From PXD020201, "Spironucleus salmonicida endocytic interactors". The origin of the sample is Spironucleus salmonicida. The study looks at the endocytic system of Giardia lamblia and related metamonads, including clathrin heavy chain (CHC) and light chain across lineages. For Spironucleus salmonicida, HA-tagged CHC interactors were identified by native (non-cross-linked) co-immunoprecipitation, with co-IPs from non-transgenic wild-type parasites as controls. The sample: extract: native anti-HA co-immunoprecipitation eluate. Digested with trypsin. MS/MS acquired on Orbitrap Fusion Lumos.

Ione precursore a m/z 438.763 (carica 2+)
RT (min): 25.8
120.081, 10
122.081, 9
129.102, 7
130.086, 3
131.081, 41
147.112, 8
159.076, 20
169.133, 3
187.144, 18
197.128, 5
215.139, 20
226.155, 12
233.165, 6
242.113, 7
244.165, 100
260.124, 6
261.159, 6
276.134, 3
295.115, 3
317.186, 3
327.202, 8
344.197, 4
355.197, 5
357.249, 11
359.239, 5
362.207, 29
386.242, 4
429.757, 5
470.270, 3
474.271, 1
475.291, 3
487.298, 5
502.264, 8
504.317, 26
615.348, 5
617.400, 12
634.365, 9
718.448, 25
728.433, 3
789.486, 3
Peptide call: SATLFIPK
Match probability: 0.99
Mods: none
Formula: C42H69N9O11
Intensity explained: 88%
Bonds covered: 7 of 7
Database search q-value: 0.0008
Organism: Spironucleus salmonicida
Measured neutral mass: 875.511 Da
Peak labels: {"Imm-F": 120.081, "y(1)-H2O": 129.102, "y(1)-NH3": 130.086, "a(2)": 131.081, "y(1)": 147.112, "b(2)": 159.076, "internal-TL-CO": 187.144, "internal-TL-H2O": 197.128, "internal-TL": 215.139, "y(2)-H2O": 226.155, "internal-LF-CO": 233.165, "b(3)-H2O": 242.113, "y(2)": 244.165, "b(3)": 260.124, "internal-LF": 261.159, "internal-TLF-H2O": 344.197, "b(4)-H2O": 355.197, "y(3)": 357.249, "internal-TLF": 362.207, "y(7)-H2O²⁺": 386.242, "precursor-H2O²⁺": 429.757, "internal-TLFI": 475.291, "b(5)-H2O": 502.264, "y(4)": 504.317, "b(6)-H2O": 615.348, "y(5)": 617.400, "y(6)": 718.448, "y(7)": 789.486}